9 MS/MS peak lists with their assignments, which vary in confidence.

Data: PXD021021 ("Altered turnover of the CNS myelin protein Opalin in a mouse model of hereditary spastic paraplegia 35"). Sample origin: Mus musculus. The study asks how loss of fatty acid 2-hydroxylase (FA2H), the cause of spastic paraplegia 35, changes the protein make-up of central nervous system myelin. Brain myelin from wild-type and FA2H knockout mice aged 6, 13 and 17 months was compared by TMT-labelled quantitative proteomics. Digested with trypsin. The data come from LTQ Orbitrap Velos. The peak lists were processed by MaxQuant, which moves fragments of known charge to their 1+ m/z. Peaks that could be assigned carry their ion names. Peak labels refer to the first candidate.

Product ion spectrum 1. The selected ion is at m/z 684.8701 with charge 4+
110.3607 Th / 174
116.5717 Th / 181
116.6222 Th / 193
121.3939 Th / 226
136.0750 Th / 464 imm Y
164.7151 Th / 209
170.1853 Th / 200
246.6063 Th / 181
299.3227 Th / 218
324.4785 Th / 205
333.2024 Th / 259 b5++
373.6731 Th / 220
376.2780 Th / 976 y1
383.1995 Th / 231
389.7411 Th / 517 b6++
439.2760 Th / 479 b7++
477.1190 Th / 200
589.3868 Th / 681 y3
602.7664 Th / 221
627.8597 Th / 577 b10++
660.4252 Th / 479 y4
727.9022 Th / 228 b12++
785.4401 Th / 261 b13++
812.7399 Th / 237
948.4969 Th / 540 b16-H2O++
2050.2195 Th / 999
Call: (+229.16)-GAHGIIVVYDVTDQESYANVK(+229.16) (90%)
Matched intensity: 58%
Order not shown by the fragments: G1-I5, V8-D10, V11-T12, Q14-Y17, N19-V20

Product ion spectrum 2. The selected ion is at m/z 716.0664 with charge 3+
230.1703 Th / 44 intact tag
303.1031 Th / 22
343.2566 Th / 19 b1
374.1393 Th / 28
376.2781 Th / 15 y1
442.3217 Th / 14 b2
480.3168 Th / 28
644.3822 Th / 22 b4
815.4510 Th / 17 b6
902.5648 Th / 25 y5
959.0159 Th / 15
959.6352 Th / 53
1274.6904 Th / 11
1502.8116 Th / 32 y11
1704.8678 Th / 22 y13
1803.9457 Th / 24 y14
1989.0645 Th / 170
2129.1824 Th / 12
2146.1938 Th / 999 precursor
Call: (+229.16)-LVSDGNINSDRIQEK(+229.16) (90%)
Matched intensity: 78%
Order not shown by the fragments: S3-D4, G5-N6, I7-D10, R11-E14

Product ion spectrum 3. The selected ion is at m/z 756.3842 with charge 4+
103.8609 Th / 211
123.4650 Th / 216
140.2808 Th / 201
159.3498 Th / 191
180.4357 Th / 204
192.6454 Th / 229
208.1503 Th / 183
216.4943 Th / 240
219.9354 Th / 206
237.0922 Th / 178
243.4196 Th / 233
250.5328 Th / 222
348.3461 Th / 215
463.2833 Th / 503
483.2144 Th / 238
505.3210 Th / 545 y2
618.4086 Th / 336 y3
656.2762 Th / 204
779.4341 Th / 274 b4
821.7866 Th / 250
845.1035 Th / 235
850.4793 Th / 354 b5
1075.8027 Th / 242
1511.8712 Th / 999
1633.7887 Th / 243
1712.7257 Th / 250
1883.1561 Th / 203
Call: (+229.16)-LC(+71.04)YVALDFEQEMATAASSSSLEK(+229.16) (60%)

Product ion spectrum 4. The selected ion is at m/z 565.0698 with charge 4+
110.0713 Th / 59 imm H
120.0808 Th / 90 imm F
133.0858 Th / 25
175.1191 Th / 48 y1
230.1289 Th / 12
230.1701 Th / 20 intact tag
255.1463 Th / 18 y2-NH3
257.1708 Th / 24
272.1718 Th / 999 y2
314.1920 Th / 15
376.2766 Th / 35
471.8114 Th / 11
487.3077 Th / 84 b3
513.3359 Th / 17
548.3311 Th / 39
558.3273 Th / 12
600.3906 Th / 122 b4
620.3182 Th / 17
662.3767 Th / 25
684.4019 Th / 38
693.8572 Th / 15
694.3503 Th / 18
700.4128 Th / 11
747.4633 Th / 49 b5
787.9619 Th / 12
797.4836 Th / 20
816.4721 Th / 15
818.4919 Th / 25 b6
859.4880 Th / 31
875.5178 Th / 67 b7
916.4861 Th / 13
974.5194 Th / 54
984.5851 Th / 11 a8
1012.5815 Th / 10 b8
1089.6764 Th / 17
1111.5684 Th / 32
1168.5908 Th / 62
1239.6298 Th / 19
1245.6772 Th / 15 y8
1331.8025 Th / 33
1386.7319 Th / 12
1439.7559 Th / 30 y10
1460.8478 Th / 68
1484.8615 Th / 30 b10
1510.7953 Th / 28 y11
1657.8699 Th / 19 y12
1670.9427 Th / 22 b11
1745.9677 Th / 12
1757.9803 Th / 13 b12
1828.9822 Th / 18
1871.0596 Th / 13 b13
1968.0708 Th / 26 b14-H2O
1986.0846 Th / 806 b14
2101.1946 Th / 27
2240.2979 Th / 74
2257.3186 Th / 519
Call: (+229.16)-SGIIFAGHDK(+229.16)WSLDPR (99%)
Matched intensity: 66%
Order not shown by the fragments: S1-I3, D9-K10

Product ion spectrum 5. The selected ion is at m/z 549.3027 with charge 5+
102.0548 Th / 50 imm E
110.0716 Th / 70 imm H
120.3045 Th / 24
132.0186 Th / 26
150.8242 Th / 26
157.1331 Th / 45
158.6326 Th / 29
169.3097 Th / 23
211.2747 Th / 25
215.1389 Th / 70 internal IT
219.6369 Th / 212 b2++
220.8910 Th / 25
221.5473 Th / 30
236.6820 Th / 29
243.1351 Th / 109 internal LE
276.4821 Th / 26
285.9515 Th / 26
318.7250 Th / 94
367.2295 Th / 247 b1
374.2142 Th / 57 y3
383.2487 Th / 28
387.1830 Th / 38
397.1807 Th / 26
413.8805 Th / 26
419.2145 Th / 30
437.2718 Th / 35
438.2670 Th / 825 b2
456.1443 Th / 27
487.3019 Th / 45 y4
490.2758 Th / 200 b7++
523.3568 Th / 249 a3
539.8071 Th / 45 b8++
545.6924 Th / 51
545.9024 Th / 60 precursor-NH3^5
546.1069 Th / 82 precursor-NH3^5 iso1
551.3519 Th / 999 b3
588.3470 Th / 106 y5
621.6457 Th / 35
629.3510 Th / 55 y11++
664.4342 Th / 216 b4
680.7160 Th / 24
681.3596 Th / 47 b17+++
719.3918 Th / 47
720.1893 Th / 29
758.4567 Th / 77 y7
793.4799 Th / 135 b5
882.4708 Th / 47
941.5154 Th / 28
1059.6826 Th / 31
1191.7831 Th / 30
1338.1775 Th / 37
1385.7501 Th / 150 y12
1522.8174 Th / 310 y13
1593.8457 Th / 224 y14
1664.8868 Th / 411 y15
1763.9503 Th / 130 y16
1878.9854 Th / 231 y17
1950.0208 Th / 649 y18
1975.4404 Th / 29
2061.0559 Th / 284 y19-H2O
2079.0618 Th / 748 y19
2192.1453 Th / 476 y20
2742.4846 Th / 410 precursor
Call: (+229.16)-HALLEADVAAHQDRIDGITIQAR (99%)
Matched intensity: 89%
Order not shown by the fragments: D13-D16, Q21-R23

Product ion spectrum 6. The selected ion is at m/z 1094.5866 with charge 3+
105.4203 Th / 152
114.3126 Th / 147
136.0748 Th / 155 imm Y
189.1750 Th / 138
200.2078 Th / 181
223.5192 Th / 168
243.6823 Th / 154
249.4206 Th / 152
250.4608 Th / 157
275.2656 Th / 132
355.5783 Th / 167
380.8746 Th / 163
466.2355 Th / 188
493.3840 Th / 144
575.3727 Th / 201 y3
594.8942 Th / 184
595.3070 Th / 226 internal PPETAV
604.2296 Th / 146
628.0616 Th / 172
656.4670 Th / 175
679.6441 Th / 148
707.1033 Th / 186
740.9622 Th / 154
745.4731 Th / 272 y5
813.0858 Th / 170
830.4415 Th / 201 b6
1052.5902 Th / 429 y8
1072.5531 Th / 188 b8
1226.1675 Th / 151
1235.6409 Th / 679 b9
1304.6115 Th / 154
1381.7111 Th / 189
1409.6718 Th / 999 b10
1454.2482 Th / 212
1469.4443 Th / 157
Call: (+229.16)-DGILSDEIYC(+71.04)PPETAVLLGSYAVQAK(+229.16) (90%)
Matched intensity: 44%
Order not shown by the fragments: D1-D6, E7-I8, P11-L18, G19-Y21, A22-V23, Q24-K26

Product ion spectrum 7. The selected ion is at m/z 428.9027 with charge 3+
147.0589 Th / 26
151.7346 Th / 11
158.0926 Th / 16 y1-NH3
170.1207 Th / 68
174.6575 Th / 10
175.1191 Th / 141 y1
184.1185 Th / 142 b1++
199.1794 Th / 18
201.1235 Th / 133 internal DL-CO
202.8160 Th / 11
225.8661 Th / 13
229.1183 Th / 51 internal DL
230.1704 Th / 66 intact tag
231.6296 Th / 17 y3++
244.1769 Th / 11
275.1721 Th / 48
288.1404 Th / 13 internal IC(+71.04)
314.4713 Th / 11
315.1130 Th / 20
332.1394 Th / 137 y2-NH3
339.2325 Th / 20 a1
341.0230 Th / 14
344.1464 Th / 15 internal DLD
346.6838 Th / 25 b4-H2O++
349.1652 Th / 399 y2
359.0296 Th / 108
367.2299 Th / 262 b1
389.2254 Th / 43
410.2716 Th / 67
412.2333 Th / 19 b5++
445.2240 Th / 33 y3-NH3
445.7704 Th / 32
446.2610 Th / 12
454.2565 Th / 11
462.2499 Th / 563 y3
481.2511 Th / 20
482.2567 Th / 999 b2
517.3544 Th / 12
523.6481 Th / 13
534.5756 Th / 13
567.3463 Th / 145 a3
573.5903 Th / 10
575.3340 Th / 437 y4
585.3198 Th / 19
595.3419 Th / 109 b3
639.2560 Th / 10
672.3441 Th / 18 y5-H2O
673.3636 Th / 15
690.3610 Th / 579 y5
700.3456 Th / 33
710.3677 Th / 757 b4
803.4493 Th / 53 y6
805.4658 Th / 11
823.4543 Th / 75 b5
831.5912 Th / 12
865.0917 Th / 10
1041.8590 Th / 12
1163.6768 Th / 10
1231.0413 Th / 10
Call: (+229.16)-HDLDLIC(+71.04)R (99%)
Matched intensity: 88%
Order not shown by the fragments: none

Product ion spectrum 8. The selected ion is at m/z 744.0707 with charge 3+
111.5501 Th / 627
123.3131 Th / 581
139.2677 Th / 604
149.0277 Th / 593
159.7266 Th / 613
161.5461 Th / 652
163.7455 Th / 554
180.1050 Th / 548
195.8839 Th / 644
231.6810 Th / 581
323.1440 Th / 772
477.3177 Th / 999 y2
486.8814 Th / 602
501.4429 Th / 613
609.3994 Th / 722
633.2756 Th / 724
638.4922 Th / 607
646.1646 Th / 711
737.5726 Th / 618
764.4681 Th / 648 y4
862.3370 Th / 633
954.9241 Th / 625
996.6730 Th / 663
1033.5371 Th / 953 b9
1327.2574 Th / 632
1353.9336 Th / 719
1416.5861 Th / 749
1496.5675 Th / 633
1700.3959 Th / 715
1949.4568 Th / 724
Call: (+229.16)-AAFGLSEAGFNTAC(+71.04)LTK(+229.16) (60%)

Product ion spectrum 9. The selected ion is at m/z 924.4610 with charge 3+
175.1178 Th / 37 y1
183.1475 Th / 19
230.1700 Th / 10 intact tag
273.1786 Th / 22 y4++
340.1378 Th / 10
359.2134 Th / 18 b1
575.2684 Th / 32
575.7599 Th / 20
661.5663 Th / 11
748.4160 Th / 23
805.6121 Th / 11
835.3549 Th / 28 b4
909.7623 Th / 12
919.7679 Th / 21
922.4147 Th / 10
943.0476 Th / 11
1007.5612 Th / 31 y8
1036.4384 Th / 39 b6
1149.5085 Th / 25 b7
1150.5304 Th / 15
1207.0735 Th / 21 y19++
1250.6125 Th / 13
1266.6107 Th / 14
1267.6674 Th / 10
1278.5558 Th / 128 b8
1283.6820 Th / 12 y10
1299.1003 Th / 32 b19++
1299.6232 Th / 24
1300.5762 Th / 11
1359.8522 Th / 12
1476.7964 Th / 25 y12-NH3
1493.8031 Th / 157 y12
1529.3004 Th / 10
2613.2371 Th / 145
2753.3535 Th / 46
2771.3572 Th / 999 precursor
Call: (+229.16)-EC(+71.04)C(+71.04)QSNLEPLFEGYIETLRR (85%)
Matched intensity: 77%
Order not shown by the fragments: C2-Q4, S5-N6, P9-L10, F11-E12, G13-E16, T17-R19